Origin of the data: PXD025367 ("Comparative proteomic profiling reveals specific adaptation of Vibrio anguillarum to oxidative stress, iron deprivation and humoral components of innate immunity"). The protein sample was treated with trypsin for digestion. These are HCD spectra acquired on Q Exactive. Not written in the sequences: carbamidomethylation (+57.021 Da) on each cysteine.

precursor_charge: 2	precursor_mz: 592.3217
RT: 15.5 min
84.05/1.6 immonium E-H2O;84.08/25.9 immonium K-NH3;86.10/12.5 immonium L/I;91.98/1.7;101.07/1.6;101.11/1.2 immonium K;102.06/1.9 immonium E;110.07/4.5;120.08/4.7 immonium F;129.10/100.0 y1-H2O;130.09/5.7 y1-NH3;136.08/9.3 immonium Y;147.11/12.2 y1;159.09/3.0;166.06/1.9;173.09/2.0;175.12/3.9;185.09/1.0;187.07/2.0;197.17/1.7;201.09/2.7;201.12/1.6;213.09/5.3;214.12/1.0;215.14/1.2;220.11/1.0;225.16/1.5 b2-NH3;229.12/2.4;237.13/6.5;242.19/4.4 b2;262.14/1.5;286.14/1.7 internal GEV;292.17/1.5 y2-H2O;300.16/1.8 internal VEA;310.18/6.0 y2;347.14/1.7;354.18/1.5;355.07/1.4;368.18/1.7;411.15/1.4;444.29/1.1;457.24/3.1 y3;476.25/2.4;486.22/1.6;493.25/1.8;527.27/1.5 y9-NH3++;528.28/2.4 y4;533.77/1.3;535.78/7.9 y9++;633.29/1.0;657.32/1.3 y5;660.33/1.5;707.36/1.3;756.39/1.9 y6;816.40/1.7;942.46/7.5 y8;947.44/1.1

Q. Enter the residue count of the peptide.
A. Number of residues: 10.

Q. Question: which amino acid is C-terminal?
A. Lysine (K).

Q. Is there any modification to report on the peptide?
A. Negative.

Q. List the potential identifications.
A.
1) LKGEVEAFYK (confidence 0.99)

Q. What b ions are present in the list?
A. b2.

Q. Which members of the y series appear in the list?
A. y1, y2, y3, y4, y5, y6, y8 and y9.